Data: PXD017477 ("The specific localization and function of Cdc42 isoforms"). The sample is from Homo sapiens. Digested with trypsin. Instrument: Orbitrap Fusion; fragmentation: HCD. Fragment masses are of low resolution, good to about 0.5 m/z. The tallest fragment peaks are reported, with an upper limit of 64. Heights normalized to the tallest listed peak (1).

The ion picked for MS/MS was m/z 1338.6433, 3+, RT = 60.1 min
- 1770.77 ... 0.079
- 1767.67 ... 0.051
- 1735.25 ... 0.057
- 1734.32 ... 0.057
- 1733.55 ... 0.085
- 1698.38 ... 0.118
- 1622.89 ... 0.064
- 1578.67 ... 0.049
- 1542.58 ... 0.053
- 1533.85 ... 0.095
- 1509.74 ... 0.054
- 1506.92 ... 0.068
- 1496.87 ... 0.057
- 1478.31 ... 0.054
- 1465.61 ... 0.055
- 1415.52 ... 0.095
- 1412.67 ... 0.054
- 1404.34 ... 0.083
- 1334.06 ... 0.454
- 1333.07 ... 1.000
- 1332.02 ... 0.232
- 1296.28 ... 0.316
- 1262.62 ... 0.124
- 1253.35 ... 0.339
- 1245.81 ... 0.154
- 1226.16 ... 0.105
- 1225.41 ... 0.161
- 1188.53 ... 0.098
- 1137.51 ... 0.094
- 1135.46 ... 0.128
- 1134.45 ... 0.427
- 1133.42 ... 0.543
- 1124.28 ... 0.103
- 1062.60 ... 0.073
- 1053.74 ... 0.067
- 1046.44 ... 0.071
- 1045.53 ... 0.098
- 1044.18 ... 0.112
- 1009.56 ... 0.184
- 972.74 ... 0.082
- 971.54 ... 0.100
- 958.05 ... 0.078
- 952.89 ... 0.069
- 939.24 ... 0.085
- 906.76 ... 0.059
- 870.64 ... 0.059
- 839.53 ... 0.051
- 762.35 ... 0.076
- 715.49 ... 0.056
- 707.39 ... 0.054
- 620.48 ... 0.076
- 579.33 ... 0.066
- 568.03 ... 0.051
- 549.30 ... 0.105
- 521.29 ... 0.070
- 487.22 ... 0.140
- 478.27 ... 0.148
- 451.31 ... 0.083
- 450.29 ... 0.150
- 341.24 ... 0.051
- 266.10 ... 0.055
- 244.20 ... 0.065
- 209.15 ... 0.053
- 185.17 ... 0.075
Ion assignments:
450.29 → y3
579.33 → y4
870.64 → y6
971.54 → y7
1124.28 → y18++
1188.53 → y19++
1245.81 → y20++
1733.55 → y29++
1225.41 → y31+++
341.24 → b3
478.27 → b4
549.30 → b5
620.48 → b6
1062.60 → b10
1767.67 → b16
952.89 → b17++
1009.56 → b18++
1045.53 → b10-NH3
1044.18 → b19-H2O++
185.17 → a2
521.29 → a5
1496.87 → a14
1333.07 → parent-H2O+++
1046.44 → b10-NH3 isotope
Suggested sequence: VLQHAASNKLFEGENEHLSSMNNYLSETYQEFRK
Confidence: 0.90
Runners-up: none in contention
Modifications: none | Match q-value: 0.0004 | Taxon: Homo sapiens | Observed mass: 4012.908 Da | Order taken from the database: V1-Q3, S7-L10, F11-E14, S19-E27, Y29-Q30, F32-K34